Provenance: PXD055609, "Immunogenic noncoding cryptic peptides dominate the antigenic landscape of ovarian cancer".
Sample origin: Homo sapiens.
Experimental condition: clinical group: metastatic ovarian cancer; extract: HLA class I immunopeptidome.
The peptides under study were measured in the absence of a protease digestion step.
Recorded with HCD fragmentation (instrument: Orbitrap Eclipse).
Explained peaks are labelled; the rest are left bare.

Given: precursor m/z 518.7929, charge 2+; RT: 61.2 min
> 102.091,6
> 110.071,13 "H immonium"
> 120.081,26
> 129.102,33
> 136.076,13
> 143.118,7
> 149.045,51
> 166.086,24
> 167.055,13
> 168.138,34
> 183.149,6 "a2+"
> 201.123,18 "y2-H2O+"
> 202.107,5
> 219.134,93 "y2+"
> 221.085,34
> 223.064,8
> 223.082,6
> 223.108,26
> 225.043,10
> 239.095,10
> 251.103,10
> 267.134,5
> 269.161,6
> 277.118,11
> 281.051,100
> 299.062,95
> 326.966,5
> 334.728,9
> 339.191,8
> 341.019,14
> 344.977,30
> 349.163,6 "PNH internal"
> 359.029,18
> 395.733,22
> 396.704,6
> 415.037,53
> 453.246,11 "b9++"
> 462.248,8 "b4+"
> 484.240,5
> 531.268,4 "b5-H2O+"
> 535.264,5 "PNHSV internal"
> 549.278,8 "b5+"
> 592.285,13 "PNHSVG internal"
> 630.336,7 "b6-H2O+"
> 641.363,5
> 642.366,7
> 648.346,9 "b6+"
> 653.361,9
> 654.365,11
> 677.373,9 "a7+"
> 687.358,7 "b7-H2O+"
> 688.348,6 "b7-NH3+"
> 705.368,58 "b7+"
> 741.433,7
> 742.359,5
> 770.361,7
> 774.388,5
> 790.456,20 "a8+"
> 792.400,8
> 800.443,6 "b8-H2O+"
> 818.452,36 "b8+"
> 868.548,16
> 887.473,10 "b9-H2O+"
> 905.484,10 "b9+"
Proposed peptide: LPNHSVGISL, 0.99
Matched intensity: 32%
Backbone bonds with an ion: 6 of 9
Protein match: Zinc finger MYND domain-containing protein 15 (ZMYND15, Q9H091)
Species: Homo sapiens